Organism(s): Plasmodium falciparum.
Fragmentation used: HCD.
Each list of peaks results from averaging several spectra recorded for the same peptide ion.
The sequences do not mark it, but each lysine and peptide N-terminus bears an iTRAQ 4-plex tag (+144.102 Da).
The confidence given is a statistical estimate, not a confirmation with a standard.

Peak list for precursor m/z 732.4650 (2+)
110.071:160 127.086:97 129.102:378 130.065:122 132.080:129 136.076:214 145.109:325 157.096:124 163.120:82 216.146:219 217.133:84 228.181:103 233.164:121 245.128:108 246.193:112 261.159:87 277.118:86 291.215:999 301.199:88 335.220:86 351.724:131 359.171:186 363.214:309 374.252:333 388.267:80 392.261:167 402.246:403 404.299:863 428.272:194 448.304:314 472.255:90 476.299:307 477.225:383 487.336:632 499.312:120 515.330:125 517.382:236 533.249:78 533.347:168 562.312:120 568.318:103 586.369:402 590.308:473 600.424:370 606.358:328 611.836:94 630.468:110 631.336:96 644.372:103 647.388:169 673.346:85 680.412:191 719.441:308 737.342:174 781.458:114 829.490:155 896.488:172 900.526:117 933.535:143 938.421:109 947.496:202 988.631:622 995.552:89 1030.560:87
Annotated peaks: whole tag = 145.109; b1 = 216.146; y1 = 291.215; a2 = 335.220; int(PFN) = 359.171; b2 = 363.214; y2 = 404.299; a3 = 448.304; int(IPFN) = 472.255; b3 = 476.299; y3 = 517.382; y4 = 630.468; y7 = 988.631
Best match: AFIPFNLLLK, confident
Backbone bonds with an ion: 7 of 9
Order taken from the database: P4-N6